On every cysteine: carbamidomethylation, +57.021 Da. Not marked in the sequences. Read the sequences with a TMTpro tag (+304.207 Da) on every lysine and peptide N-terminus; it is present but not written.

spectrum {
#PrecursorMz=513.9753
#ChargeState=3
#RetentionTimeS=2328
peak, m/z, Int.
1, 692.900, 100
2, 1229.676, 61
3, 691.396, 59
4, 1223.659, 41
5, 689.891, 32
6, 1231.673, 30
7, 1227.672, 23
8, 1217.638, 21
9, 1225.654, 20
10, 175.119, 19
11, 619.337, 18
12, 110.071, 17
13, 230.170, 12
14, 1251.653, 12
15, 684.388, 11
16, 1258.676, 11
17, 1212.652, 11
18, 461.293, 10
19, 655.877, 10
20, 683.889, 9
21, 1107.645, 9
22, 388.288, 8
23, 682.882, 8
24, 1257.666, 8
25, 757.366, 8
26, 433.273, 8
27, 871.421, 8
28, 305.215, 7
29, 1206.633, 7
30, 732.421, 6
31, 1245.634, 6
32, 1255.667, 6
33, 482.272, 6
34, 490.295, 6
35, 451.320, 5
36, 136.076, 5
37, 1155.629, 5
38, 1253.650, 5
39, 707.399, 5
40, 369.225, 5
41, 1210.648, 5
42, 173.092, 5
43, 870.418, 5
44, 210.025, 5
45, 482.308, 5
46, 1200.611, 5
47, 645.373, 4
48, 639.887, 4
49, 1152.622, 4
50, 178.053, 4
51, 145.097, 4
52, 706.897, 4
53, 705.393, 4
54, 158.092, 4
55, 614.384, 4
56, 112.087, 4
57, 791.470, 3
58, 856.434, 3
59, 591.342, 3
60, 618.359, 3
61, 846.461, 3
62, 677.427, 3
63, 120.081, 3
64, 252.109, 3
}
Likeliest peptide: QGELNKSR, probable
Mods: only the fixed ones
Molecular formula: C53[13C]14H116N16[15N]4O20
Calculated mass: 1538.9026 Da
Explained intensity: 14%
Cleavages seen: 7 of 7
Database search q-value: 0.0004
Measured neutral mass: 1538.904 Da
Stretches of unproven order: none
Matched peaks:
ion	m/z
y1+	175.119
b3+	619.337
y5++	461.293
y7+	1107.645
b1+	433.273
intact tag	305.215
b4+	732.421
b2+	490.295
b6++	639.887
y1-NH3+	158.092
imm. R-NH3	112.087
y4-NH3+	791.470
a3+	591.342
b5+	846.461
y3-NH3+	677.427

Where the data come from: The study's record names Acyrthosiphon pisum and Mus musculus. The digest was prepared with trypsin. Peptide fragmentation: HCD.